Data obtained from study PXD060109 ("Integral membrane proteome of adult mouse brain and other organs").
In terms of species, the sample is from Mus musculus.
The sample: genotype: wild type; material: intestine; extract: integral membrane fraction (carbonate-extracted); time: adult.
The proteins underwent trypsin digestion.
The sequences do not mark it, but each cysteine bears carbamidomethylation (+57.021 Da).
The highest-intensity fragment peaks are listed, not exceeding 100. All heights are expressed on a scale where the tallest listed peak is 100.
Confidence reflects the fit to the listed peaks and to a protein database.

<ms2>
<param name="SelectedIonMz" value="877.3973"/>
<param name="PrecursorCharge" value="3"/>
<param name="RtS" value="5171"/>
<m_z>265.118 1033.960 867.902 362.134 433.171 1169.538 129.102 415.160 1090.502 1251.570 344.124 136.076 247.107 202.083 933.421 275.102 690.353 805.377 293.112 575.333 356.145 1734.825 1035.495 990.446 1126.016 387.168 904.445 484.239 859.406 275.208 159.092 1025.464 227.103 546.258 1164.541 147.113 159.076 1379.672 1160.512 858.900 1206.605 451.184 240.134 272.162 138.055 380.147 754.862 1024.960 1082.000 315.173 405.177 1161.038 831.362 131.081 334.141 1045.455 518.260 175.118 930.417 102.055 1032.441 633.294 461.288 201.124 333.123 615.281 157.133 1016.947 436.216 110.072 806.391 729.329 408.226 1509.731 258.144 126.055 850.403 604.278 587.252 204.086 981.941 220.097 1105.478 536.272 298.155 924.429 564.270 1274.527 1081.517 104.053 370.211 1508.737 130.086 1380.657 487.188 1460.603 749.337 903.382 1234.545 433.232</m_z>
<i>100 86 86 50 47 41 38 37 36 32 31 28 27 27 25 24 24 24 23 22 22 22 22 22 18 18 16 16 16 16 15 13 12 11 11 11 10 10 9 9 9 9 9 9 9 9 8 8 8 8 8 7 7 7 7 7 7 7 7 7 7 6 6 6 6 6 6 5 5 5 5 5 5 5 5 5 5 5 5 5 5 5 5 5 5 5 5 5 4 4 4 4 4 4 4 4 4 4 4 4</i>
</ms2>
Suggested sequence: EYSALSNMPEEKSEMVDDNWKK 0.99
PTMs: none
Molecular formula: C112H172N28O41S2
Bonds covered: 19 of 21
From protein: Glutamyl aminopeptidase (Enpep, P16406)
Location: 244-265
Peaks accounted for: 102.06 a1 | 104.05 imm. M | 129.10 y1-H2O | 130.09 y1-NH3 | 131.08 int SA-CO | 136.08 imm. Y | 147.11 y1 | 159.08 int SA | 159.09 imm. W | 201.12 int LS | 202.08 int SN | 227.10 int PE | 240.13 int EK-H2O | 258.14 int EK | 265.12 a2 | 272.16 int SAL | 275.10 b2-H2O | 275.21 y2 | 293.11 b2 | 333.12 int SNM | 356.15 int PEE | 362.13 b3-H2O | 380.15 b3 | 433.17 b4-H2O | 451.18 b4 | 461.29 y3 | 484.24 int PEEK | 487.19 int MPEE | 518.26 y8++ | 536.27 a5 | 546.26 b5-H2O | 564.27 b5 | 575.33 y4 | 633.29 b6-H2O | 690.35 y5 | 754.86 y12++ | 805.38 y6 | 858.90 y14-H2O++ | 859.41 y14-NH3++ | 867.90 y14++ | 904.45 y7 | 924.43 y15-H2O++ | 933.42 y15++ | 981.94 y16-NH3++ | 990.45 y16++ | 1024.96 y17-H2O++ | 1025.46 y17-NH3++ | 1033.96 y17++ | 1035.50 y8 | 1081.52 y18-H2O++ | 1082.00 y18-NH3++ | 1090.50 y18++ | 1126.02 y19++ | 1160.51 y20-H2O++ | 1161.04 y20-NH3++ | 1164.54 y9 | 1169.54 y20++ | 1234.55 y10-NH3 | 1251.57 y10 | 1379.67 y11 | 1734.83 y14